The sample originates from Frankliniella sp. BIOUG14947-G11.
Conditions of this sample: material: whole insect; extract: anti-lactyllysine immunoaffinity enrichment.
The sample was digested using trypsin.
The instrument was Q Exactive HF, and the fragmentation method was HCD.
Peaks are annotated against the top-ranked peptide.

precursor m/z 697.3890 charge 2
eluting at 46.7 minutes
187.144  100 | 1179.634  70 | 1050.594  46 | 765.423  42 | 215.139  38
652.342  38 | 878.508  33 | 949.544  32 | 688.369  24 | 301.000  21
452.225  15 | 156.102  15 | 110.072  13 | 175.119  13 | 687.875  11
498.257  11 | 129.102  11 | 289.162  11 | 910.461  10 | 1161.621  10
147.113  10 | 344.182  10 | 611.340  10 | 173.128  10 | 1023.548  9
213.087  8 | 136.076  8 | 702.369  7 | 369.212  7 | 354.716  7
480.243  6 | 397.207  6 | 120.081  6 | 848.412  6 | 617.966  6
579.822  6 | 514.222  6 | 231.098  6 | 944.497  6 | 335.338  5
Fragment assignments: {"175.119": "y1", "289.162": "y2", "452.225": "y3", "652.342": "y4", "765.423": "y5", "878.508": "y6", "949.544": "y7", "1050.594": "y8", "1179.634": "y9", "215.139": "b2", "344.182": "b3", "1161.621": "y9-H2O", "498.257": "b5-H2O", "611.340": "b6-H2O", "187.144": "a2", "213.087": "ET-H2O internal", "231.098": "ET internal", "136.076": "imm(Y)"}
Proposed peptides:
1) TIETALIK[Lactyl]YNR (good)
Modified residues: lactylation on K8
Molecular formula: C62H104N16O20
Monoisotopic mass: 1392.7613 Da
Mass error: +1.6 ppm
Intensity explained: 70%
Bonds covered: 9 of 10
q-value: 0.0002
Protein: Very long-chain specific acyl-CoA dehydrogenase, mitochondrial (LOC113203933, A0A6J1S0V4)
Protein positions: 528-538
Order not fixed by the main ion series: T1-I2